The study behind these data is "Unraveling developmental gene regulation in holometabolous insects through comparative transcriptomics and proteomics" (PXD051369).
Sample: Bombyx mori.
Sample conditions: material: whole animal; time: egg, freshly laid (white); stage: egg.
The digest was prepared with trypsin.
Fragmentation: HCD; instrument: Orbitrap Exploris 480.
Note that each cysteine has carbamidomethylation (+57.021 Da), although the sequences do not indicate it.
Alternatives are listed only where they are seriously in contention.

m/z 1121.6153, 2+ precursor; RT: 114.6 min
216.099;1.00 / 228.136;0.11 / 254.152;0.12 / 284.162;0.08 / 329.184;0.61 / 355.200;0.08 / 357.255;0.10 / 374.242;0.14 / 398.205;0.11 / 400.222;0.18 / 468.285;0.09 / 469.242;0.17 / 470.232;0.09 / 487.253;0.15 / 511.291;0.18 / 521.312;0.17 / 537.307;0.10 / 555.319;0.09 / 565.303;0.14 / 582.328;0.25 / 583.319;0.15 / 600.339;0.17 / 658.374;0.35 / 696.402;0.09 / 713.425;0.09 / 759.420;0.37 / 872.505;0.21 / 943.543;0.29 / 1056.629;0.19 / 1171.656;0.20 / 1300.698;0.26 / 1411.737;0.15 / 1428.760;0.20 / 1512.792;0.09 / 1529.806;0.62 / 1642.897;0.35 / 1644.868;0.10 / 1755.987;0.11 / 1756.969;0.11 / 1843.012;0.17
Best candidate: TNLASLLTQEDIALTHFNLK
ID confidence: confident, 99%
Modifications: none | Calculated mass: 2241.2005 Da | Bond coverage: 16 of 19 | Specificity: one end was not made by the enzyme | Order not shown by the fragments: T1-N2, N18-K20
Peak assignments: 374.242: y3, 521.312: y4, 658.374: y5, 759.420: y6, 872.505: y7, 943.543: y8, 1056.629: y9, 1171.656: y10, 1300.698: y11, 1428.760: y12, 1529.806: y13, 1642.897: y14, 1755.987: y15, 1843.012: y16, 216.099: b2, 329.184: b3, 400.222: b4, 487.253: b5, 600.339: b6, 713.425: b7, 1411.737: y12-17, 1512.792: y13-17, 469.242: b5-18, 470.232: b5-17, 582.328: b6-18, 696.402: b7-17, 228.136: internal-NL